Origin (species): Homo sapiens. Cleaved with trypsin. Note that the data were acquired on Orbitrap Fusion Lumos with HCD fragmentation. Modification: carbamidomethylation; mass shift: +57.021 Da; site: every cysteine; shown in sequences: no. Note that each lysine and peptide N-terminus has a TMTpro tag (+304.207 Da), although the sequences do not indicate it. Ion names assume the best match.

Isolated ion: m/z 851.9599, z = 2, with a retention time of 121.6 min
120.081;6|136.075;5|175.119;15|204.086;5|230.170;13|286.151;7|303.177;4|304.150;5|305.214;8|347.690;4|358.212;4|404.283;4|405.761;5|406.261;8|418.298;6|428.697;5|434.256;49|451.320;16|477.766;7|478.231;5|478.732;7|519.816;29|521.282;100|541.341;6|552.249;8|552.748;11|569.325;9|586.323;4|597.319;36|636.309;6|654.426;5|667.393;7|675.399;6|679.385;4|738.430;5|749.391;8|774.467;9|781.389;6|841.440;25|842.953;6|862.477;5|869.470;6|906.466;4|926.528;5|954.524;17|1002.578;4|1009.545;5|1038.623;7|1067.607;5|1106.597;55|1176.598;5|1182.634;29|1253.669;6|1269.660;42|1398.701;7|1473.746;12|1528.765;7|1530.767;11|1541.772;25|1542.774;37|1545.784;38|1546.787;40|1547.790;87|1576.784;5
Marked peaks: 120.081 imm. F; 136.075 imm. Y; 175.119 y1; 286.151 y2-NH3; 303.177 y2; 305.214 tag ion; 358.212 internal PFI; 406.261 a1; 434.256 b1; 521.282 y4; 569.325 a2; 586.323 internal PFILD; 597.319 b2; 636.309 y5; 749.391 y6; 841.440 b4; 842.953 parent-H2O++; 862.477 y7; 926.528 a5; 954.524 b5; 1009.545 y8; 1067.607 b6; 1106.597 y9; 1182.634 b7; 1253.669 b8; 1269.660 y10
Candidate: EYPFILDAFQR, firm
Chemical formula: C75[13C]7H120N16[15N]2O21; Precursor error: +0.1 ppm; Explained intensity: 50%; Protein match: Exosome RNA helicase MTR4 (MTREX, P42285)